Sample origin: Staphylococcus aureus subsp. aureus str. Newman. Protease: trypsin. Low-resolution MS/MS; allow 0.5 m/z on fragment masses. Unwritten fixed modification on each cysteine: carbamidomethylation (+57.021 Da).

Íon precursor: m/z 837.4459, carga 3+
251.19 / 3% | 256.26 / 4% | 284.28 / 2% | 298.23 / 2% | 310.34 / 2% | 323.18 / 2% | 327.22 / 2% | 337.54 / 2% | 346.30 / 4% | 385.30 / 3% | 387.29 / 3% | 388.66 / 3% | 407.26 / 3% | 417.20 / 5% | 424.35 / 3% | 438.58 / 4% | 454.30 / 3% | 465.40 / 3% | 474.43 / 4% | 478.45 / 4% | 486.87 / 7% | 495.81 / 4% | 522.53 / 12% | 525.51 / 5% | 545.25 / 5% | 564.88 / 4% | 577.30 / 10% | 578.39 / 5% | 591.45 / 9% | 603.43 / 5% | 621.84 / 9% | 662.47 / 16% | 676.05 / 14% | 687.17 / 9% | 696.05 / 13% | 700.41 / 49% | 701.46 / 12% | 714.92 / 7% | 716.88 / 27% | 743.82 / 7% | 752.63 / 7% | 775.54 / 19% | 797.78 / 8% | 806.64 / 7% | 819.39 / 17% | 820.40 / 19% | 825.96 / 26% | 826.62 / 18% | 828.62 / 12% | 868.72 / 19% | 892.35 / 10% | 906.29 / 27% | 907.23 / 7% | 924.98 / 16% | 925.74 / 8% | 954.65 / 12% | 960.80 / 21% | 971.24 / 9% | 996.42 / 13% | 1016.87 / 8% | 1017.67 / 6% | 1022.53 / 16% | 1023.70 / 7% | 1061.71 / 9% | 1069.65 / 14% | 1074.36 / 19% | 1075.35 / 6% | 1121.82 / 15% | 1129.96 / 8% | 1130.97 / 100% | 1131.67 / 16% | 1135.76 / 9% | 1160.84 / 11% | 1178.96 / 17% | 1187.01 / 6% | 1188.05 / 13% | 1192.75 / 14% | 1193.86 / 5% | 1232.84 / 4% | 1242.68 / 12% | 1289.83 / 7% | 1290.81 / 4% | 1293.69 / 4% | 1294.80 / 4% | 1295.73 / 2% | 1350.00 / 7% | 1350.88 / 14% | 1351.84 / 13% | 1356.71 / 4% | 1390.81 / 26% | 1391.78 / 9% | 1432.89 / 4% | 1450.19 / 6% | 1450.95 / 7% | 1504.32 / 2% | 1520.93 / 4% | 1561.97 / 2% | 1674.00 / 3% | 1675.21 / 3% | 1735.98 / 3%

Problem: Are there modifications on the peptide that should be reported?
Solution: Yep: a heavy SILAC label on K25.

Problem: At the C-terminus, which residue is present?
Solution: That is lysine (K).

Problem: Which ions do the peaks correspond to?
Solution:
mz,ion
327.22,y3
474.43,y4
603.43,y5
700.41,y6
1022.53,y9
1135.76,y10
1192.75,y11
1293.69,y12
676.05,y13(2+)
1520.93,y15
1735.98,y18
868.72,y18(2+)
924.98,y19(2+)
960.80,y20(2+)
1074.36,y22(2+)
1130.97,y23(2+)
251.19,b2
478.45,b4
591.45,b5
662.47,b6
775.54,b7
495.81,b10(2+)
1061.71,b11
1160.84,b12
1674.00,b18
906.29,b19(2+)
954.65,b20(2+)
1178.96,b24(2+)
819.39,y7-18
820.40,y7-17
346.30,b3-18
828.62,b18-18(2+)
701.46,y6 M+1
1023.70,y9 M+1
1193.86,y11 M+1
1294.80,y12 M+1

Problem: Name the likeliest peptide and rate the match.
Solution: HILNLAIGGTAVGTGINAHPEFGDK(+8.01), probability 0.99

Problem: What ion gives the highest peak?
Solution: The peak at m/z 1130.97 is the ion y23(2+), which here means the last 23 residues (LNLAIGGTAVGTGINAHPEFGDK), charge 2+.

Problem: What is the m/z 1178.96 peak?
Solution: m/z 1178.96 is due to b24(2+), that is, the first 24 residues (HILNLAIGGTAVGTGINAHPEFGD), charge 2+.

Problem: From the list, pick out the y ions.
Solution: y3, y4, y5, y6, y9, y10, y11, y12, y13, y15, y18, y19, y20, y22 and y23.

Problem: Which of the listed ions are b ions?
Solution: b2, b4, b5, b6, b7, b10, b11, b12, b18, b19, b20 and b24.